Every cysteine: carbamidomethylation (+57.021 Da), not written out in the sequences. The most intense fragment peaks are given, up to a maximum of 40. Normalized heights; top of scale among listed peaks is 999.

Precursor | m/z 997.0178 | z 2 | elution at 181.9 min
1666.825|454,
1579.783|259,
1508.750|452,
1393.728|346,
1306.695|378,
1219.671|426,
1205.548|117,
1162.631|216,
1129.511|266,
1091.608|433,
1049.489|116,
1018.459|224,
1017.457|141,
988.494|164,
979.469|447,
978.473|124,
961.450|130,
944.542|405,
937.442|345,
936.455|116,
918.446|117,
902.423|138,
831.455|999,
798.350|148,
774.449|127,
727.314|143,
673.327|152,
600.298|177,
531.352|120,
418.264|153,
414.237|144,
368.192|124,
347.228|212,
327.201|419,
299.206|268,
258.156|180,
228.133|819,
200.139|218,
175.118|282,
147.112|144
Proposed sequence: K[Formyl]AVSADSSGAFIGGGELASLK 0.85; or other 0.15
Molecular formula: C86H141N23O31; Error: +2.3 ppm; Explained intensity: 70%; Bond coverage: 15 of 20; Neutral mass: 1992.021 Da
Explained peaks: 147.112 is y1, 200.139 is a2, 228.133 is b2, 299.206 is a3, 327.201 is b3, 347.228 is y3, 414.237 is b4, 418.264 is y4, 531.352 is y5, 600.298 is b6, 831.455 is y9, 902.423 is b10, 944.542 is y10, 988.494 is p-NH3(2+), 1049.489 is b11, 1091.608 is y11, 1162.631 is y12, 1219.671 is y13, 1306.695 is y14, 1393.728 is y15, 1508.750 is y16, 1579.783 is y17, 1666.825 is y18

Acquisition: Experimental condition: organism: Synechococcus; treatment: cyanophage infection. Proteins were cut into peptides with trypsin. Note that the data were acquired on Q Exactive with HCD fragmentation.